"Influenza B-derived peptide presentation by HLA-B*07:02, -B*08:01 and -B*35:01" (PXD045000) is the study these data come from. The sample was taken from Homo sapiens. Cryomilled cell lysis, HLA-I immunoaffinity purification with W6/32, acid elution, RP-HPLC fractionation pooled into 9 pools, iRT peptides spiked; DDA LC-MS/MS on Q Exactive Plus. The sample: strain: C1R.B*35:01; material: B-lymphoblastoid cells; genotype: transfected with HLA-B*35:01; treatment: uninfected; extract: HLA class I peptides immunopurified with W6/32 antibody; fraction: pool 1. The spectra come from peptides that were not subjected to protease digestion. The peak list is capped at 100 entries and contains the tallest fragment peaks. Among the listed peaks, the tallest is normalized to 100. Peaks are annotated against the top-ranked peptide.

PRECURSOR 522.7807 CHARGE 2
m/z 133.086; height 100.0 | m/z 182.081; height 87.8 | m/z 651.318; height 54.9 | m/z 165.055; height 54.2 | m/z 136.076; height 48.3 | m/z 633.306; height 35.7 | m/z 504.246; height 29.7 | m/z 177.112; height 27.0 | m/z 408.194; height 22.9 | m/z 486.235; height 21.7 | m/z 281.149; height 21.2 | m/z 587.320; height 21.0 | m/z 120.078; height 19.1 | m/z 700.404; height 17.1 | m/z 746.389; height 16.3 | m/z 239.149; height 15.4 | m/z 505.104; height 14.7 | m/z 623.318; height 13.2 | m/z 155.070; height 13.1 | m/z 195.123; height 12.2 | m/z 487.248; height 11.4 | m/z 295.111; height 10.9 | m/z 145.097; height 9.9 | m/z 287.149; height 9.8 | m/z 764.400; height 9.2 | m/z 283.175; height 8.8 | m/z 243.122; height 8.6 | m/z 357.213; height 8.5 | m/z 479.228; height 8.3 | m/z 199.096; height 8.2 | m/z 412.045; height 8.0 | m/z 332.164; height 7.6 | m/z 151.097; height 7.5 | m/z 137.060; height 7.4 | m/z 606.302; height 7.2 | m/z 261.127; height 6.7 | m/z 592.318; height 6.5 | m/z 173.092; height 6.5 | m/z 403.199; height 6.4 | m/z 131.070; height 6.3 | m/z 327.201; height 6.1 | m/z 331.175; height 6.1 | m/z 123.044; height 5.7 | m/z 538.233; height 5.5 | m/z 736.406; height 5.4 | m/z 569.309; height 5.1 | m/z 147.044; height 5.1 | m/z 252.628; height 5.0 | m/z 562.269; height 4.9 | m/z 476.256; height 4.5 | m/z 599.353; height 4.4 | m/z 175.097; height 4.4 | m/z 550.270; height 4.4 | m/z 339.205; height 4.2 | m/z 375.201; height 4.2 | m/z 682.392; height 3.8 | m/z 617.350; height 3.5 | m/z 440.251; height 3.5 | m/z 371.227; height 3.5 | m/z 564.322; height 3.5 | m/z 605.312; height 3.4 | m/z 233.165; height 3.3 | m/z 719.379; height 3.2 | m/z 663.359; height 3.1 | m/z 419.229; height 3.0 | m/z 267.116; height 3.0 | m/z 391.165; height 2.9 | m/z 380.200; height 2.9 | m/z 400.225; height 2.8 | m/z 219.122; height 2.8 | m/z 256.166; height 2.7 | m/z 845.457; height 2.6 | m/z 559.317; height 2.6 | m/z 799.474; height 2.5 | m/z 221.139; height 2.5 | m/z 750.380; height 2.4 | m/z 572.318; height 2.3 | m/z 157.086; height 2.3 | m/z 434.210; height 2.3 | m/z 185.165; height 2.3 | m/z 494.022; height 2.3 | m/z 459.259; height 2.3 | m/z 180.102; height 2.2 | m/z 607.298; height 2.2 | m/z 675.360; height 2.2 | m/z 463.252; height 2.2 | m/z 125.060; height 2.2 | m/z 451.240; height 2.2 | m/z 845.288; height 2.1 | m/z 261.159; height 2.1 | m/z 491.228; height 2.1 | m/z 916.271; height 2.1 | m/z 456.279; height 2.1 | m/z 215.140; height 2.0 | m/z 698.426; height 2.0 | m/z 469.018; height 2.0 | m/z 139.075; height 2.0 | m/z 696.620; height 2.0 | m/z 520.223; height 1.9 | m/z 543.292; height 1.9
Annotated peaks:
| m/z | ion |
|---|---|
| 182.081 | y1 |
| 651.318 | b6 |
| 136.076 | immonium Y |
| 633.306 | b6-H2O |
| 504.246 | b5 |
| 408.194 | int(LM[Oxidation]F) |
| 486.235 | b5-H2O |
| 281.149 | y2 |
| 587.320 | b6-CH4SO |
| 700.404 | b7-CH4SO |
| 746.389 | b7-H2O |
| 623.318 | a6 |
| 145.097 | a2 |
| 764.400 | b7 |
| 357.213 | b4 |
| 479.228 | int(ALM[Oxidation]F) |
| 332.164 | int(ALM[Oxidation]) |
| 173.092 | b2 |
| 403.199 | int(AALM[Oxidation]) |
| 736.406 | a7 |
| 476.256 | a5 |
| 339.205 | b4-H2O |
| 440.251 | b5-CH4SO |
| 256.166 | int(AAL) |
| 845.457 | b8-H2O |
| 799.474 | b8-CH4SO |
ID: TAALM[Oxidation]FLVY
Estimated confidence: firm
Other possibilities: none in contention
Error: +10.2 ppm
Bond coverage: 6 of 8
Order taken from the database: T1-A2, A3-L4